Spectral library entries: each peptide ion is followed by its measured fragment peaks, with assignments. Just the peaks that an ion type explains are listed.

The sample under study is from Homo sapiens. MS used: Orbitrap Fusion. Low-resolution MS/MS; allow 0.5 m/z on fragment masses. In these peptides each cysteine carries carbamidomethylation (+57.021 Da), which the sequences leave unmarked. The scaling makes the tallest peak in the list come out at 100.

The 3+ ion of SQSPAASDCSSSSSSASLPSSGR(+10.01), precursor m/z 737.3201
185.1;23% = y1,
199.1;12% = b2-NH3,
216.1;35% = b2,
242.1;13% = y2,
257.1;17% = y5²⁺,
303.2;17% = b3,
329.1;11% = y3,
416.1;15% = y4,
513.3;100% = y5,
514.3;20% = y5+i,
542.3;10% = b6,
626.3;19% = y6,
627.4;10% = y6+i,
713.4;48% = y7,
714.4;25% = y7+i,
744.3;10% = b8,
784.3;23% = y8,
785.3;13% = y8+i,
871.4;25% = y9,
958.4;22% = y10,
1132.5;10% = y12
ID confidence: very high, 99%